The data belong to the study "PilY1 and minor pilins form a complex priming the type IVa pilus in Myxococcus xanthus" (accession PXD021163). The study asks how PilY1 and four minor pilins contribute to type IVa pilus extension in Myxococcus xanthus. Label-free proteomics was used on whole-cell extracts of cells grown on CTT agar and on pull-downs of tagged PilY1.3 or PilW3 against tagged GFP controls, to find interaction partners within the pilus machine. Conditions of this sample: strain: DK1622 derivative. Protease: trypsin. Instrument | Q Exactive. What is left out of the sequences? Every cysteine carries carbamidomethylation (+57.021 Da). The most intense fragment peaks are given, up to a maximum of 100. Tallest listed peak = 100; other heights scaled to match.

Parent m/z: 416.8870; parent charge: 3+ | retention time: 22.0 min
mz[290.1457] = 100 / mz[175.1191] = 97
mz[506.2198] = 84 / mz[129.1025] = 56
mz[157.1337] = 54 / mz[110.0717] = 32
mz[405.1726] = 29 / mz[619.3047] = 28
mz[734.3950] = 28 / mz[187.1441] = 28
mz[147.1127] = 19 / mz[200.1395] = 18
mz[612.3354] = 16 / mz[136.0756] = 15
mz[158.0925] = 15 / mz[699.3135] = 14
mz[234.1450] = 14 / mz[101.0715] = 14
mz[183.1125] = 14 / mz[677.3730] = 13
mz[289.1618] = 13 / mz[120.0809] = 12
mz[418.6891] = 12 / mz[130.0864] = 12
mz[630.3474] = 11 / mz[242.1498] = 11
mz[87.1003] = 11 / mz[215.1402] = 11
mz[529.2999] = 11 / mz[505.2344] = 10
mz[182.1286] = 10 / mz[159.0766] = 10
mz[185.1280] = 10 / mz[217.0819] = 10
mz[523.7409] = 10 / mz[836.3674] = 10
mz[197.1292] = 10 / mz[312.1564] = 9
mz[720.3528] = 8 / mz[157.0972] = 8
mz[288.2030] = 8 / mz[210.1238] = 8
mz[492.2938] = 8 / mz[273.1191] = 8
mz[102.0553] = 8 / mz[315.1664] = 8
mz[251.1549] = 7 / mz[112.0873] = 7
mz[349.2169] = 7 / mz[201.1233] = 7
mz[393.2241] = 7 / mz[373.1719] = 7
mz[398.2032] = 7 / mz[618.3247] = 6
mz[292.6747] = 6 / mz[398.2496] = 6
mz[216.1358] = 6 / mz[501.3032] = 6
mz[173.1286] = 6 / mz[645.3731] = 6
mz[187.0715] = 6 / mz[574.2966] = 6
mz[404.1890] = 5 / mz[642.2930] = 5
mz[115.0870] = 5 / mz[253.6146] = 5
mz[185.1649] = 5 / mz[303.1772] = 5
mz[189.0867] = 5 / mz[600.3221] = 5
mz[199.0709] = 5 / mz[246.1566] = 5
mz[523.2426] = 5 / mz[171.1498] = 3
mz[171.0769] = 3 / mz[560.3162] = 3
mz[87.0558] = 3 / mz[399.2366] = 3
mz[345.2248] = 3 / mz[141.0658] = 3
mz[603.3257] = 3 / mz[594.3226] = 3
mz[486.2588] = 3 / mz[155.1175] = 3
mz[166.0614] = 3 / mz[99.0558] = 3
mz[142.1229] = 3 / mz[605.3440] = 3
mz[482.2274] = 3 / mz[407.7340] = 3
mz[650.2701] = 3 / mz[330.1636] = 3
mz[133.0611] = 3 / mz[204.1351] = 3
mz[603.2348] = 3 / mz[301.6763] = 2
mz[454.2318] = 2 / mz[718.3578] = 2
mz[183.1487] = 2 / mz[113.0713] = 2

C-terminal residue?
Arginine, symbol R.

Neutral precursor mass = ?
With 1.00728 as the proton mass, (m/z − 1.00728) × 3 = 1247.639 Da.

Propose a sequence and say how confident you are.
AKDTLTITDN[Deamidated]R
Confidence in the match: 98%
Could also be: -

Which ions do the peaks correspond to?
175.1191 = y1; 290.1457 = y2; 405.1726 = y3; 506.2198 = y4; 253.6146 = y4++; 619.3047 = y5; 720.3528 = y6; 200.1395 = b2; 315.1664 = b3; 529.2999 = b5; 630.3474 = b6; 158.0925 = y1-NH3; 273.1191 = y2-NH3; 182.1286 = b2-H2O; 183.1125 = b2-NH3; 398.2032 = b4-H2O; 612.3354 = b6-H2O; 501.3032 = a5; 312.1564 = int DTL-H2O; 330.1636 = int DTL; 112.0873 = imm(R-NH3)

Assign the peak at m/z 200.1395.
The signal at m/z 200.1395 is annotated b2: the first 2 residues (AK), charge 1+.